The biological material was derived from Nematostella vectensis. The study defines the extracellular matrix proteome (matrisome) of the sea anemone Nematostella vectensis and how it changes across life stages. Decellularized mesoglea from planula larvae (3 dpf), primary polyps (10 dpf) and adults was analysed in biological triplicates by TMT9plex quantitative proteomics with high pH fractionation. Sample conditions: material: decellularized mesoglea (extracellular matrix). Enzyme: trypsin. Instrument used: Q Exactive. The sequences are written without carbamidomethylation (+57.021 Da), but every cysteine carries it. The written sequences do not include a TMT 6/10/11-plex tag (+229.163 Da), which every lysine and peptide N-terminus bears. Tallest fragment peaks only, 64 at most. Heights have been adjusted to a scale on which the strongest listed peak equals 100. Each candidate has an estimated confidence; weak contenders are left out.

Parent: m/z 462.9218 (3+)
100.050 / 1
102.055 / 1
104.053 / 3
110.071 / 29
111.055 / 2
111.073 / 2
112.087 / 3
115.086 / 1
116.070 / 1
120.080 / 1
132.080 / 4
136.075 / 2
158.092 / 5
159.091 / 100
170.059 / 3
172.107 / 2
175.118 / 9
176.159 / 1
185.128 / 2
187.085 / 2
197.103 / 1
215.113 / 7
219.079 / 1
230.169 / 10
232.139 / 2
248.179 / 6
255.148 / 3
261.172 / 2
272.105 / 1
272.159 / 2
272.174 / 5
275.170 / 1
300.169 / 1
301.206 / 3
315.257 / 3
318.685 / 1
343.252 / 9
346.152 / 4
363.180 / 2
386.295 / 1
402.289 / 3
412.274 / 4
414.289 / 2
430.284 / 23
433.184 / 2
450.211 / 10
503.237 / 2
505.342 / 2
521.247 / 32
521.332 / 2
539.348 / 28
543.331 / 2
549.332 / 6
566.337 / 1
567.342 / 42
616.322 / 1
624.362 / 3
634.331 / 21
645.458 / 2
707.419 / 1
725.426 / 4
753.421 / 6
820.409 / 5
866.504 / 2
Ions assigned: 175.118: y1 +R, 232.139: y2 +G, 363.180: y3 +M, 450.211: y4 +S, 521.247: y5 +A, 634.331: y6 +L, 820.409: y7 +W, 343.252: b1 +L, 430.284: b2 +S, 567.342: b3 +H, 753.421: b4 +W, 866.504: b5 +L, 158.092: y1-NH3, 215.113: y2-NH3, 346.152: y3-NH3, 433.184: y4-NH3, 503.237: y5-H2O, 616.322: y6-H2O, 412.274: b2-H2O, 549.332: b3-H2O, 275.170: b3-H2O(2+), 315.257: a1, 402.289: a2, 539.348: a3, 725.426: a4, 185.128: internal-LA, 219.079: internal-SM, 272.159: internal-LAS, 272.174: internal-WL-CO, 300.169: internal-WL, 104.053: Imm-M, 110.071: Imm-H, 112.087: Imm-R-NH3, 159.091: Imm-W, 230.169: whole tag, 111.073: Imm-H+i
Potential peptides: {"LSHWLASMGR": "99%"}
PTMs: only the fixed ones | Molecular formula: C59[13C]4H100N17[15N]O15S | Calculated mass: 1385.7441 Da | Share of listed intensity explained: 88% | Cleavages seen: 9 of 9 | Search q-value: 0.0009 | From protein: Ig-like domain-containing protein (NEMVEDRAFT_v1g134122, A7SVH5) | Location: 24-33 | Observed mass: 1385.744 Da | Residues whose order the peaks leave open: none